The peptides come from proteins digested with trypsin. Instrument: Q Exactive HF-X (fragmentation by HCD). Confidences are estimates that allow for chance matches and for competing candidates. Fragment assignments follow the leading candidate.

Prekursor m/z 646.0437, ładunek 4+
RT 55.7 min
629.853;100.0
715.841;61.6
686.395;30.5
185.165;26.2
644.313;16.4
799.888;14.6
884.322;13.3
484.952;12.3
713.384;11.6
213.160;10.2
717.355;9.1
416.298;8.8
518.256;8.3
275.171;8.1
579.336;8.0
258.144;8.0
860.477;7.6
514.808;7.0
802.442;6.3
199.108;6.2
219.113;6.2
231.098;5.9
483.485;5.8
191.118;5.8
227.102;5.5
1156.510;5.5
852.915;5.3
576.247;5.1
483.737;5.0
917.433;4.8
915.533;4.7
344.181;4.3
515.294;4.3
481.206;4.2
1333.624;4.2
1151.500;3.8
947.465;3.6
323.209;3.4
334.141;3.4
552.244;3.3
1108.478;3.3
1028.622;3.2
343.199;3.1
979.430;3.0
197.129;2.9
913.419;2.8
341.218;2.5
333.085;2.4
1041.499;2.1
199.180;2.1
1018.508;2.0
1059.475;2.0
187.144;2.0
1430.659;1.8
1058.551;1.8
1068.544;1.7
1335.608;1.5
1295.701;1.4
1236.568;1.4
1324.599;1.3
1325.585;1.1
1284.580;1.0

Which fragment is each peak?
{"275.17": "y2", "518.26": "y5", "979.43": "y10", "1108.48": "y11", "1236.57": "y12", "1333.62": "y13", "1430.66": "y14", "715.84": "y14++", "799.89": "y16++", "219.11": "b2", "481.21": "b4", "552.24": "b5", "884.32": "b8", "258.14": "y2-NH3", "191.12": "a2", "323.21": "internal-PPK", "333.09": "internal-CND", "334.14": "internal-AFD"}

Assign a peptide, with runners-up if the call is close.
{"FAFDACNDVPAPPKESSASEGADQK": "99%"}

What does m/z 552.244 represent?
m/z 552.244 is b5: the first 5 residues (FAFDA), charge 1+.